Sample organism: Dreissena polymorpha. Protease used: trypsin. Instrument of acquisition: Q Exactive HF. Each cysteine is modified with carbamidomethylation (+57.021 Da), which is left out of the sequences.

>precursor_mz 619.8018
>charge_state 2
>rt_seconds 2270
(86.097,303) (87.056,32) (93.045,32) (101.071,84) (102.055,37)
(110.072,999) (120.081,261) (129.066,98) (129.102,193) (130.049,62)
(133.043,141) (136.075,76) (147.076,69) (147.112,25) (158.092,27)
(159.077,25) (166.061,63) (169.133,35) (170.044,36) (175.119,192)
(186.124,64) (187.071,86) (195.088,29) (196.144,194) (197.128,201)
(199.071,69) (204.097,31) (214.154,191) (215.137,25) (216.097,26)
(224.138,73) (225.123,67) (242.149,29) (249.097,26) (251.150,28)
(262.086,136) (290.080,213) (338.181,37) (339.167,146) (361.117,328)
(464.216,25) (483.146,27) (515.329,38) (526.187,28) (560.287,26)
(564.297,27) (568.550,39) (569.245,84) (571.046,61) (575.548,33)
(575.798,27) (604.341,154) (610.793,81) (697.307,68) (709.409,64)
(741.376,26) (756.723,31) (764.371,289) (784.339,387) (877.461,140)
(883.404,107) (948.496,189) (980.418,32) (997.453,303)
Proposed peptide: QINVSQAYCR
Assignment confidence: high, 99%
Close rivals: none
Modifications: only the fixed ones
Elemental formula: C51H83N17O17S
Monoisotopic mass: 1237.5874 Da
Error: +1.4 ppm
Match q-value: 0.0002
Precursor neutral mass: 1237.589 Da
Residues the ladder does not order: Q1-I2, A7-C9
Identified fragments: 86.097 -> imm. L/I | 87.056 -> imm. N | 101.071 -> a1 | 133.043 -> imm. C(cam) | 136.075 -> imm. Y | 158.092 -> y1-NH3 | 175.119 -> y1 | 214.154 -> a2 | 224.138 -> b2-H2O | 225.123 -> b2-NH3 | 242.149 -> b2 | 338.181 -> b3-H2O | 339.167 -> b3-NH3 | 569.245 -> y4 | 610.793 -> precursor-H2O²⁺ | 697.307 -> y5 | 784.339 -> y6 | 883.404 -> y7 | 980.418 -> y8-NH3 | 997.453 -> y8